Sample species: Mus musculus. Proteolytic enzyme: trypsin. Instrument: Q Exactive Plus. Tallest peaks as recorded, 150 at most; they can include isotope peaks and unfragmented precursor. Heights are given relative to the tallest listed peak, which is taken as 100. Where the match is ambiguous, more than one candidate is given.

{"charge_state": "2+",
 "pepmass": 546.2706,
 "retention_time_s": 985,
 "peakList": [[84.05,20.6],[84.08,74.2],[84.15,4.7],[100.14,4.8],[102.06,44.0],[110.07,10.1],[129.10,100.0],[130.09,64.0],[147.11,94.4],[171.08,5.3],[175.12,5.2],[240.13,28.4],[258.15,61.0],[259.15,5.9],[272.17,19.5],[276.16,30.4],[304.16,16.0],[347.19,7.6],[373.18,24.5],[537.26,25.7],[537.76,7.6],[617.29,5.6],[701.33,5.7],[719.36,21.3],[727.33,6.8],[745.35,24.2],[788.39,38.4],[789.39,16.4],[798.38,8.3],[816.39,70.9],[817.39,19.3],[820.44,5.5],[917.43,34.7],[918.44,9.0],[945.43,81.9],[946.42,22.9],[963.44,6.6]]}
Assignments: 147.11 y1, 276.16 y2, 347.19 y3, 719.36 y7, 373.18 b3, 745.35 b7, 816.39 b8, 945.43 b9, 129.10 y1-18, 130.09 y1-17, 258.15 y2-18, 727.33 b7-18, 798.38 b8-18, 102.06 a1, 788.39 a8, 917.43 a9, 537.26 prec-18^2+, 537.76 prec-17^2+, 84.05 imm. E-18, 84.08 imm. K-17, 259.15 y2-18 13C, 789.39 a8 13C, 817.39 b8 13C, 918.44 a9 13C
Sequence: ESRPSSTAEK (fairly high)
PTMs: none; Monoisotopic mass: 1090.5255 Da; Explained intensity: 86%; Backbone bonds with an ion: 4 of 9; Protein's organism: Mus musculus; Residues whose order the peaks leave open: E1-R3, P4-T7